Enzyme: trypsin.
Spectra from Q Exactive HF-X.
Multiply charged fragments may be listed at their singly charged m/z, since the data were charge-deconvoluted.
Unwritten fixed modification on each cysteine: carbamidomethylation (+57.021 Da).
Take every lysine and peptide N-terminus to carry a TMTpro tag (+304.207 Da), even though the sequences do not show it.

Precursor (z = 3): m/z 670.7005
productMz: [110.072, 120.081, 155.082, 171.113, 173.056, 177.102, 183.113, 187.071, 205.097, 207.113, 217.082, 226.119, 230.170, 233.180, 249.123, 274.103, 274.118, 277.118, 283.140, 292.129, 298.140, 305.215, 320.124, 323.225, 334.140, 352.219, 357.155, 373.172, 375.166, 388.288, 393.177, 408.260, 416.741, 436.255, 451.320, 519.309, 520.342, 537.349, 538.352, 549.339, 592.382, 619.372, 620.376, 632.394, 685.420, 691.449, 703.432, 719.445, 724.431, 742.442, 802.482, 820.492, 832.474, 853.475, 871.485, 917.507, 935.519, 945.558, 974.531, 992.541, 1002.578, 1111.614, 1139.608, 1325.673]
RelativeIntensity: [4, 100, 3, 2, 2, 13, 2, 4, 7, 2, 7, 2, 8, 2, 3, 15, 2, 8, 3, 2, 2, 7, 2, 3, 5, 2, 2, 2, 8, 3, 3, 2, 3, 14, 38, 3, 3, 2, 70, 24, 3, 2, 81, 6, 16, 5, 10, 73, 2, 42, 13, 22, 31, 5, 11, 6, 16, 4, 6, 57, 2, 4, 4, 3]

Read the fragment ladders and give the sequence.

Precursor m/z = 670.7005, charge = 3+, neutral mass = 2009.080 Da.

y series, read from the C-terminus, starting from water plus a proton (19.018):
y1 451.320: +432.302 = K(+304.21)
y2 538.352: +87.032 = S
y3 685.420: +147.068 = F
y4 742.442: +57.022 = G
y5 871.485: +129.043 = E
Whole peptide (MH+) minus the last y ion: 1138.60 = an unresolved gap

Start at 1.007 (a proton) and follow the b series from the N-terminus:
b1 436.255: +435.248 = M with the terminal +304.21
b2 549.339: +113.084 = L/I
b3 620.376: +71.037 = A
b4 719.445: +99.069 = V
b5 820.492: +101.047 = T
b6 935.519: +115.027 = D
b7 992.541: +57.022 = G
b8 1139.608: +147.067 = F
b? 1325.673: +186.065 = possibly W, or A + D, or E + G
Step from the last b ion to MH+ less water: 666.40 = an unresolved gap

The matched sequence, MLAVTDGFEGFSK, has a theoretical mass of 2009.079 Da. These steps cannot tell L from I.

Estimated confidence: 0.99
Peak labels: 120.08 -> immonium F | 171.11 -> internal AV | 173.06 -> internal DG | 177.10 -> internal GF-CO | 187.07 -> internal EG | 205.10 -> internal GF | 217.08 -> internal TD | 249.12 -> internal FE-CO | 274.10 -> internal TDG | 274.12 -> internal GFS-H2O | 277.12 -> internal FE | 292.13 -> internal GFS | 305.22 -> tag ion | 320.12 -> internal DGF | 334.14 -> internal GFE | 373.17 -> internal VTDG | 408.26 -> a1 | 436.26 -> b1 | 451.32 -> y1 | 520.34 -> y2-H2O | 538.35 -> y2 | 549.34 -> b2 | 592.38 -> a3 | 620.38 -> b3 | 685.42 -> y3 | 691.45 -> a4 | 719.45 -> b4 | 724.43 -> y4-H2O | 742.44 -> y4 | 802.48 -> b5-H2O | 820.49 -> b5 | 853.48 -> y5-H2O | 871.49 -> y5 | 917.51 -> b6-H2O | 935.52 -> b6 | 974.53 -> b7-H2O | 992.54 -> b7 | 1111.61 -> a8 | 1139.61 -> b8 | 1325.67 -> b10